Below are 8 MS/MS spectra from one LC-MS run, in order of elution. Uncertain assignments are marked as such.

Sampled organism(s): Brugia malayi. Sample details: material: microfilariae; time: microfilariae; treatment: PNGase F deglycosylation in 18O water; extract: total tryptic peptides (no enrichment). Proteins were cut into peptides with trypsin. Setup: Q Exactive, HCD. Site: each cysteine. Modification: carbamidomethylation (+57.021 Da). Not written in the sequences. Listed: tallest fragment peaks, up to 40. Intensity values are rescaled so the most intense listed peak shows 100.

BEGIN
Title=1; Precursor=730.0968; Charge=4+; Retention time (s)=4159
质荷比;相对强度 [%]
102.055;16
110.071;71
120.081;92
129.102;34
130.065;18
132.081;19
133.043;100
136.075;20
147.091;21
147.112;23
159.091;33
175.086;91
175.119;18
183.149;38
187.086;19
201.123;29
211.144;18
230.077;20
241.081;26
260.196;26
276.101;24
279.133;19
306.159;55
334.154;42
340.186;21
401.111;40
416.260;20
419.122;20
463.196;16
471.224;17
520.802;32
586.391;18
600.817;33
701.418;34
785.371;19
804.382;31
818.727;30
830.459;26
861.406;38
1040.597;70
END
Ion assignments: 175.119 [y_1]; 416.260 [y_3]; 804.382 [y_7]; 471.224 [y_8 2+]; 785.371 [y_21 3+]; 861.406 [y_23 3+]; 334.154 [b_2]; 463.196 [b_3]; 306.159 [a_2]; 102.055 [E immonium]; 110.071 [H immonium]; 120.081 [F immonium]; 136.075 [Y immonium]; 159.091 [W immonium]
Assignment: FWEVISDEHGIKPDGTYHGESDLQR isolated at M+2, probability 90%
Protein: Tubulin beta chain (Bma-tbb-6, A0A0J9XTX5)
Protein positions: 20-44
Species: Brugia malayi
Order not fixed by the main ion series: F1-W2, I5-Y17, G19-D22, L23-Q24

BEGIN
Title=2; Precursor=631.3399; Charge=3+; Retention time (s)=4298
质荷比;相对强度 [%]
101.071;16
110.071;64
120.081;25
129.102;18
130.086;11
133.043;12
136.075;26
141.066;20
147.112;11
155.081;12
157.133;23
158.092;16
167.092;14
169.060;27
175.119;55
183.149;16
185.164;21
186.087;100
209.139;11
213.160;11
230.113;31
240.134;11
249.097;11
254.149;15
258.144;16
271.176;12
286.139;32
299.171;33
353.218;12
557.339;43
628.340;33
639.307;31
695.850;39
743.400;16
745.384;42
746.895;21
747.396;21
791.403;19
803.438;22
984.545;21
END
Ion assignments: 175.119 [y_1]; 557.339 [y_5]; 743.400 [y_7]; 984.545 [y_9]; 746.895 [y_14 2+]; 803.438 [y_15 2+]; 286.139 [b_3]; 158.092 [y_1-NH3]; 258.144 [a_3]; 299.171 [internal-LQG]; 101.071 [Q immonium]; 110.071 [H immonium]; 747.396 [y_14 2+ isotope]
Assignment: DGLLGSQHVLQGEPIATR isolated at M+1, probability 90%
Order not fixed by the main ion series: D1-L3, G5-V9, L10-Q11, G12-E13, P14-T17

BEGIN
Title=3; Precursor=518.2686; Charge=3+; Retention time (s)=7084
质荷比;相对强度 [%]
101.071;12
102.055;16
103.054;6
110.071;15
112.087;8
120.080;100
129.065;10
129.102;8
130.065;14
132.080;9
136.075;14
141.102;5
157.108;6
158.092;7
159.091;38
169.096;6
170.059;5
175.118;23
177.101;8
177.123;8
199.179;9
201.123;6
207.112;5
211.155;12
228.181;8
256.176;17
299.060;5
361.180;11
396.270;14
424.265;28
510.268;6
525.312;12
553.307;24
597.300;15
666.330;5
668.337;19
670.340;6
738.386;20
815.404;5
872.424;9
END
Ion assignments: 175.118 [y_1]; 666.330 [y_5]; 256.176 [b_2]; 424.265 [b_4]; 553.307 [b_5]; 738.386 [b_7]; 157.108 [y_1-H2O]; 158.092 [y_1-NH3]; 120.080 [b_2-NH3 2+]; 361.180 [b_7-NH3 2+]; 228.181 [a_2]; 396.270 [a_4]; 525.312 [a_5]; 141.102 [internal-PA-CO]; 169.096 [internal-PA]; 101.071 [Q immonium]; 102.055 [E immonium]; 112.087 [R-NH3 immonium]; 159.091 [W immonium]
Assignment: RVPAEQGFASFWR isolated at M+2, probability 99%
Protein: ADP/ATP translocase (Bm5459, A0A0I9N461)
Protein positions: 79-91
Species: Brugia malayi
Order not fixed by the main ion series: R1-V2, P3-A4, Q6-G7, A9-W12

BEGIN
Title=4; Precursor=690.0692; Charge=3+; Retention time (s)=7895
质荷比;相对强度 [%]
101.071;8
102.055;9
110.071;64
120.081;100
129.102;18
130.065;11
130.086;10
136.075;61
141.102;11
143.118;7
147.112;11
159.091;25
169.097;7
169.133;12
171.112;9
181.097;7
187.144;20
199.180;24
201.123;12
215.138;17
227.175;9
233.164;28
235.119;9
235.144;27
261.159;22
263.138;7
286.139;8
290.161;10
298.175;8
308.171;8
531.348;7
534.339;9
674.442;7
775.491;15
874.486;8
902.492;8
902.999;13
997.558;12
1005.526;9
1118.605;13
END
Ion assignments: 147.112 [y_1]; 674.442 [y_6]; 775.491 [y_7]; 227.175 [b_2]; 534.339 [b_5]; 129.102 [y_1-H2O]; 130.086 [y_1-NH3]; 902.999 [b_17-NH3 2+]; 199.180 [a_2]; 298.175 [internal-PTV]; 308.171 [internal-GIH]; 102.055 [E immonium]; 110.071 [H immonium]; 120.081 [F immonium]
Assignment: LIGIHPTVAENFTTLTLVK isolated at M+1, probability 90%
Order not fixed by the main ion series: G3-H5, P6-F12, T14-V18

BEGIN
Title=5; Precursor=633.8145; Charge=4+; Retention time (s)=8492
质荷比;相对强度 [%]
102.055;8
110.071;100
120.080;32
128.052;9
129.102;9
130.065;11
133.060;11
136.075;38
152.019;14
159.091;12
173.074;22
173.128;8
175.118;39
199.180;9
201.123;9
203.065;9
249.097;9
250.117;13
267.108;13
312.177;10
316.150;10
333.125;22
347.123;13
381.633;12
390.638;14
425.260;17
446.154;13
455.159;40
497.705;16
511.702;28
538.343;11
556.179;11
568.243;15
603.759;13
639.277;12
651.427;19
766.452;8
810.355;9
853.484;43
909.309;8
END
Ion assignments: 175.118 [y_1]; 312.177 [y_2]; 425.260 [y_3]; 538.343 [y_4]; 651.427 [y_5]; 766.452 [y_6]; 853.484 [y_7]; 267.108 [b_2]; 556.179 [b_4]; 347.123 [b_5 2+]; 390.638 [b_6 2+]; 909.309 [b_7]; 455.159 [b_7 2+]; 511.702 [b_8 2+]; 568.243 [b_9 2+]; 603.759 [b_10 2+]; 639.277 [b_11 2+]; 249.097 [b_2-H2O]; 381.633 [b_6-H2O 2+]; 446.154 [b_7-H2O 2+]; 173.128 [internal-TV-CO]; 201.123 [internal-TV]; 203.065 [internal-SD]; 316.150 [internal-SDL]; 102.055 [E immonium]; 110.071 [H immonium]
Assignment: HECEHSEILAASNTVSDLLIHR isolated at M+1, probability 99%
Protein: Bm4373, isoform d (Bm4373, A0A1P6C0Z0)
Protein positions: 74-95
Species: Brugia malayi
Order not fixed by the main ion series: H1-E2, C3-E4, S12-V15

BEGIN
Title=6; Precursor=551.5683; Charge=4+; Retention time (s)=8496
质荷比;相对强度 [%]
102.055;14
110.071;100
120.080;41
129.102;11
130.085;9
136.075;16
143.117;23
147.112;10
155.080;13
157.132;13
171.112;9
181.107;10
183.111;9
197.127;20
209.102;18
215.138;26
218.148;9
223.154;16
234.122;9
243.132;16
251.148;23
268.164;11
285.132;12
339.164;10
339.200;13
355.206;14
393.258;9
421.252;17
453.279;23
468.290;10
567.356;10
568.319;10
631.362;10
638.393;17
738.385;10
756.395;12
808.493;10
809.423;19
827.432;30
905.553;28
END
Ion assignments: 147.112 [y_1]; 218.148 [y_2]; 355.206 [y_3]; 468.290 [y_4]; 567.356 [y_5]; 638.393 [y_6]; 808.493 [y_8]; 905.553 [y_9]; 453.279 [y_9 2+]; 631.362 [y_12 2+]; 171.112 [b_2]; 421.252 [b_4]; 568.319 [b_5]; 756.395 [b_7]; 827.432 [b_8]; 129.102 [y_1-H2O]; 130.085 [y_1-NH3]; 738.385 [b_7-H2O]; 809.423 [b_8-H2O]; 143.117 [a_2]; 393.258 [a_4]; 155.080 [internal-PG]; 181.107 [internal-HA-CO]; 209.102 [internal-HA]; 215.138 [internal-IE-CO]; 223.154 [internal-LH-CO]; 243.132 [internal-IE]; 251.148 [internal-LH]; 268.164 [internal-PGL]; 285.132 [internal-HF]; 339.200 [internal-PGLA]; 102.055 [E immonium]; 110.071 [H immonium]; 120.080 [F immonium]
Assignment: AVLHFTSAIELNPGLAVLHAK isolated at M+2, probability 99%
Protein: TPR_REGION domain-containing protein (Bma-hip-1, A0A4E9F4S3)
Protein positions: 125-145
Species: Brugia malayi
Order not fixed by the main ion series: A1-V2, L3-H4, T6-S7, E10-N12, G14-L15

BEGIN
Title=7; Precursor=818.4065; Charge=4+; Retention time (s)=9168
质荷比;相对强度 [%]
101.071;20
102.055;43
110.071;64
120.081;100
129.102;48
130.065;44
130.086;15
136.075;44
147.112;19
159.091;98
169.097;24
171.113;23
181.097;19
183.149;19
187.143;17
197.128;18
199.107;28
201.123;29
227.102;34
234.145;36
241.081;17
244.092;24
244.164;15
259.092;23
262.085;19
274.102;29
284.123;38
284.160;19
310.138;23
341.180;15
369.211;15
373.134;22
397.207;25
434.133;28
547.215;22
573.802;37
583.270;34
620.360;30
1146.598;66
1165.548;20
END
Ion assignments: 147.112 [y_1]; 234.145 [y_2]; 620.360 [y_6]; 1146.598 [y_11]; 573.802 [y_11 2+]; 244.092 [b_3]; 373.134 [b_4]; 583.270 [b_6]; 1165.548 [b_11]; 129.102 [y_1-H2O]; 130.086 [y_1-NH3]; 201.123 [y_4-NH3 2+]; 274.102 [internal-TGD]; 284.123 [internal-PEG]; 397.207 [internal-LPEG]; 434.133 [internal-CTGD]; 101.071 [Q immonium]; 102.055 [E immonium]; 159.091 [W immonium]
Assignment: GGEEPLPEGIWWLLCTGDIPTEAQTTAISK isolated at M+1, probability 90%
Protein: Citrate synthase (bma-cts-1, A0A0H5S3C9)
Protein positions: 164-193
Species: Brugia malayi
Order not fixed by the main ion series: G1-E3, P5-L6, P7-W11, W12-I19, P20-Q24, T25-I28

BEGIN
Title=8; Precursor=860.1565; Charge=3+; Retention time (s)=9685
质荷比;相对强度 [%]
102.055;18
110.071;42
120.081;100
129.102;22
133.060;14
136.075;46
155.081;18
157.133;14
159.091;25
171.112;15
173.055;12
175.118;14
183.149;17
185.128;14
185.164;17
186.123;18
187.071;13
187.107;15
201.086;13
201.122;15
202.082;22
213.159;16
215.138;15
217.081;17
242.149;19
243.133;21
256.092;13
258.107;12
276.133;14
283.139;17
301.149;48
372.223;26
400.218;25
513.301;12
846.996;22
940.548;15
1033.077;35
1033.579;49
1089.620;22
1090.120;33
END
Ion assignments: 846.996 [y_16 2+]; 1033.077 [y_20 2+]; 1089.620 [y_21 2+]; 187.107 [b_2]; 301.149 [b_3]; 400.218 [b_4]; 513.301 [b_5]; 129.102 [y_1-H2O]; 283.139 [b_3-H2O]; 372.223 [a_4]; 102.055 [E immonium]; 110.071 [H immonium]; 1033.579 [y_20 2+ isotope]; 1090.120 [y_21 2+ isotope]
Assignment: VSNVLGESVGPLSVILDTVTHLISK isolated at M+1, probability 60%